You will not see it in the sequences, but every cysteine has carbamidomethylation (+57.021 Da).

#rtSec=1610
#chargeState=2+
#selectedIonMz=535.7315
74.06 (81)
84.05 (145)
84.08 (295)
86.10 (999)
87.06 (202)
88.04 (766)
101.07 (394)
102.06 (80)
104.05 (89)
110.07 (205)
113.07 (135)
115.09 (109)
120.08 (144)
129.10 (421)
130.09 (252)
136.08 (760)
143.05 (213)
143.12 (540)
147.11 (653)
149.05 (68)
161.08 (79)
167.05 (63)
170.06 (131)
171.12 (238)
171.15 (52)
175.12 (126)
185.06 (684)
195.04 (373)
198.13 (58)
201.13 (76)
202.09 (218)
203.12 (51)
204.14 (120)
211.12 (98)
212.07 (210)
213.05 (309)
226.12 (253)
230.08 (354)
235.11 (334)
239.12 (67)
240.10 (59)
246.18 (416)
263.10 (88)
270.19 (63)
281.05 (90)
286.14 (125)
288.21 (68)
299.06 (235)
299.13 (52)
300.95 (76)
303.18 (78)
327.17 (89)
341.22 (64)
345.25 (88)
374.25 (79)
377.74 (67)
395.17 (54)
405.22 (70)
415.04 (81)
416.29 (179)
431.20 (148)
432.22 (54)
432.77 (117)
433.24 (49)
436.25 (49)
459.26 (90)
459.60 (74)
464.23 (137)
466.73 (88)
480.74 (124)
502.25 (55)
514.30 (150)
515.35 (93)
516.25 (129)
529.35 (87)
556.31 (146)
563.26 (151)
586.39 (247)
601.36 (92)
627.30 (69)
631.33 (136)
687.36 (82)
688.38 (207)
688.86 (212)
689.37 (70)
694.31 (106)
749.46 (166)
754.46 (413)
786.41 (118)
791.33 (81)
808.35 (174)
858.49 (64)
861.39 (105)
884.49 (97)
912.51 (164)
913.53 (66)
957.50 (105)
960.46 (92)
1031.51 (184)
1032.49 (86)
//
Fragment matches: 175.12 (y1 +R), 303.18 (y2 +Q), 432.22 (y3 +E), 563.26 (y4 +M), 694.31 (y5 +M), 808.35 (y6 +N), 263.10 (b2 +DF), 791.33 (y6-NH3), 88.04 (a1), 235.11 (a2), 84.05 (immonium E-H2O), 87.06 (immonium N), 101.07 (immonium Q), 102.06 (immonium E), 104.05 (immonium M), 120.08 (immonium F)
Peptide matches:
  DFNMMEQR (prob. 90%)
Modifications: none; Chemical formula: C43H67N13O15S2; Monoisotopic mass: 1069.4321 Da; Precursor mass error: +15.3 ppm; Source protein: Gamma-adducin (ADD3, Q9UEY8); Location: 48-55; Species: Homo sapiens; Measured neutral mass: 1069.448 Da; Peptide ends: one end was not made by the enzyme

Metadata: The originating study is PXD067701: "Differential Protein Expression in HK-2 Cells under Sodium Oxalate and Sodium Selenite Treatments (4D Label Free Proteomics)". organism=Homo sapiens. Experimental condition: strain: HK-2; material: cells. The digestion used trypsin. Instrument: Q Exactive, HCD.